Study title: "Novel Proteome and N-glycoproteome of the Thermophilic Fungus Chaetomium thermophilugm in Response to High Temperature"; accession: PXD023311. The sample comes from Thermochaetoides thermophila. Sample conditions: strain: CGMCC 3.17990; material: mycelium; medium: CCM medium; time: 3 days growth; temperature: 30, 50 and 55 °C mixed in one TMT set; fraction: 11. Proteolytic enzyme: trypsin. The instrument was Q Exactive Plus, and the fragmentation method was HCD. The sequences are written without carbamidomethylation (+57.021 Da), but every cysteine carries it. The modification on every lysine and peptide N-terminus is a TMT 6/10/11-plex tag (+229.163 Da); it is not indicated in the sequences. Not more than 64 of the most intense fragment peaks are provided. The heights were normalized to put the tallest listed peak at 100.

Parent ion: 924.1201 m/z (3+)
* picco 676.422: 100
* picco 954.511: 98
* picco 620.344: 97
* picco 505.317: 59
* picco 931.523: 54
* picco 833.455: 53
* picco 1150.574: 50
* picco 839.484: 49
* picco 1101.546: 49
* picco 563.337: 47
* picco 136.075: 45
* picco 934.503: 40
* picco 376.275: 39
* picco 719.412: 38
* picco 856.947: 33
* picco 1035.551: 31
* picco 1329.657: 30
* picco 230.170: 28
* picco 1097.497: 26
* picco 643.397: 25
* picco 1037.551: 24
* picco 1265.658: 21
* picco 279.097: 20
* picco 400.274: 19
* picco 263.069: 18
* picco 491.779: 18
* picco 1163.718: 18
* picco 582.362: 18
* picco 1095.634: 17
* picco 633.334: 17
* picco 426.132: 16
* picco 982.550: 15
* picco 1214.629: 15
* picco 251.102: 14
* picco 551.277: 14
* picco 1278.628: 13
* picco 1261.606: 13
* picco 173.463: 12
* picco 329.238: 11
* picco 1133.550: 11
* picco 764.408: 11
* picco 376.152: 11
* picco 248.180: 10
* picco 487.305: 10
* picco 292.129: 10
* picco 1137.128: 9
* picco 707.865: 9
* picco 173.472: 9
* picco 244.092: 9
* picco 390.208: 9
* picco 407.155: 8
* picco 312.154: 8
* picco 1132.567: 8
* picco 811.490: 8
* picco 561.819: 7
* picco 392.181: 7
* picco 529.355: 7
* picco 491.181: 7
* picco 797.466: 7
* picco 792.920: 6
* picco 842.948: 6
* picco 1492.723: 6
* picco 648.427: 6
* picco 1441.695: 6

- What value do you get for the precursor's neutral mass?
  The m/z less the proton mass (1.00728), all multiplied by 3, is 2769.338 Da.

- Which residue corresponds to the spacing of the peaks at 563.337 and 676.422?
  Taking the difference yields 113.085, in agreement with leucine or isoleucine (L/I), residue mass 113.084.

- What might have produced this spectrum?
  VAYLYDM(ox)IDYQDTTNVDEK
Confidence: 0.99

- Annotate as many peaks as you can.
  y1 (376.28); y2 (505.32); y3 (620.34); y4 (719.41); y5 (833.46); y6 (934.50); y7 (1035.55); y8 (1150.57); y9 (1278.63); y10 (1441.70); b1 (329.24); b2 (400.27); b3 (563.34); b4 (676.42); b5 (839.48); b6 (954.51); b7 (1101.55); b8 (1214.63); b9 (1329.66); b10 (1492.72); y2-H2O (487.31); y8-H2O (1132.57); y8-NH3 (1133.55); y9-NH3 (1261.61); b7-CH4SO (1037.55); b9-CH4SO (1265.66); a4 (648.43); a5 (811.49); int QD (244.09); int YD-CO (251.10); int DM(ox) (263.07); int YD (279.10); int YQ (292.13); int DM(ox)I (376.15); int LYD (392.18); int DYQ (407.16); int YDM(ox) (426.13); int DM(ox)ID (491.18); Imm-Y (136.08); whole tag (230.17)